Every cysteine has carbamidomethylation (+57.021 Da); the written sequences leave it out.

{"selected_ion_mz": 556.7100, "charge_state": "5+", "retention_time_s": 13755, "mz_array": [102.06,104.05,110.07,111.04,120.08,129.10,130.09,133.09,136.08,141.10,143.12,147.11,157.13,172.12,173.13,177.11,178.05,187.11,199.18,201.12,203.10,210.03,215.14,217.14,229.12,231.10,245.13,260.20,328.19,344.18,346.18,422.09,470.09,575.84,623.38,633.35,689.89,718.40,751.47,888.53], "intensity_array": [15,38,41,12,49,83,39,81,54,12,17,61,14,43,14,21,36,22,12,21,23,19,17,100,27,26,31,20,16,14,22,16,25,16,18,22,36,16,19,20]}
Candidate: (ac)-M(ox)LTELEKALNSIIDVYHKYSLIK
Estimated confidence: very likely, 90%
Also possible: none found
PTMs: acetylation on the N-terminus and oxidation on M1
Source protein: Protein S100-A8 (S100A8, P05109)
Residues: 1-23
Neutral mass: 2778.514 Da
Residues whose order the peaks leave open: M1-I12, V15-Y16, Y19-L21
Labelled peaks: imm(E) 102.06, imm(M) 104.05, imm(H) 110.07, y1-H2O 129.10, y1-NH3 130.09, imm(Y) 136.08, y1 147.11, y2 260.20, internal-IDV 328.19, y9²⁺ 575.84, y5 623.38, y10²⁺ 633.35, y11²⁺ 689.89, y6 751.47, y7 888.53

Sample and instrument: Source species: Homo sapiens. Sample conditions: material: peripheral blood mononuclear cells; treatment: untreated control; extract: cytoplasmic proteins; method: LC-MS/MS, Q Exactive. Cleavage enzyme: trypsin. Which fragmentation method? HCD.